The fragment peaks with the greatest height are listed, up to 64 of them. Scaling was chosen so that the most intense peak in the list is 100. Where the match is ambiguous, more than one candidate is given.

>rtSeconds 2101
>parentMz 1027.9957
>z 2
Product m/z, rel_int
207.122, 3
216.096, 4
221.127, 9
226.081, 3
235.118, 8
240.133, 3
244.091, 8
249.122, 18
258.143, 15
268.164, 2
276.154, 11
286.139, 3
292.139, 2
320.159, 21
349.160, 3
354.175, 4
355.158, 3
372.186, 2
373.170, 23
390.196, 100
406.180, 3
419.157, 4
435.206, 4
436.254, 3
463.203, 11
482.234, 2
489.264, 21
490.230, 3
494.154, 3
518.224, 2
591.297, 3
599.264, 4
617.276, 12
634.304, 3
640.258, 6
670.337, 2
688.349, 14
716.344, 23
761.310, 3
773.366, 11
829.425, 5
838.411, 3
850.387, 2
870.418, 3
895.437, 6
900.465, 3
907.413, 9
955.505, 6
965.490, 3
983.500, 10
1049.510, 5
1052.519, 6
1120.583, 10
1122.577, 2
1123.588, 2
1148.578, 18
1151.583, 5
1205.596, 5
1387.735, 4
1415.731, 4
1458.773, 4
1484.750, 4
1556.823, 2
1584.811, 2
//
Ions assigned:
m/z 207.122: PH-CO internal
m/z 216.096: NE-CO internal
m/z 221.127: a2
m/z 226.081: NE-H2O internal
m/z 235.118: PH internal
m/z 244.091: NE internal
m/z 249.122: b2
m/z 258.143: y2-H2O
m/z 268.164: GPI internal
m/z 276.154: y2
m/z 292.139: PHG internal
m/z 320.159: b3
m/z 349.160: PHGG internal
m/z 372.186: y3-H2O
m/z 373.170: y3-NH3
m/z 390.196: y3
m/z 406.180: PHGGG internal
m/z 419.157: GPIC[Trioxidation] internal
m/z 463.203: PHGGGG internal
m/z 489.264: y4
m/z 494.154: C[Trioxidation]VNE internal
m/z 640.258: y5
m/z 838.411: b9
m/z 850.387: y7
m/z 895.437: b10
m/z 907.413: y8
m/z 1049.510: b12
m/z 1120.583: a13
m/z 1148.578: b13
m/z 1205.596: b14
m/z 1387.735: a16
m/z 1415.731: b16
Assignment: TFAIPHGGGGPGVGPIC[Trioxidation]VNEK
Confidence: 0.90
PTMs: trioxidation on C17
Elemental formula: C89H139N25O29S
Calculated monoisotopic mass: 2053.9891 Da
Intensity explained: 68%
Protein: Glycine dehydrogenase (decarboxylating) (gcvP, A5FMT0)
Neutral mass: 2053.977 Da
Residues the ladder does not order: T1-F2, I4-G9, P11-G12, P15-I16, E20-K21

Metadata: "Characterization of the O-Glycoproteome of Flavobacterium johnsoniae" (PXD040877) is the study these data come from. Material from Flavobacterium johnsoniae UW101 was analysed. Conditions of this sample: strain: UW101; material: soluble fraction; extract: SDS-PAGE gel bands, trypsin digest. The peptides come from proteins digested with trypsin. For these measurements the instrument was Orbitrap Fusion Lumos.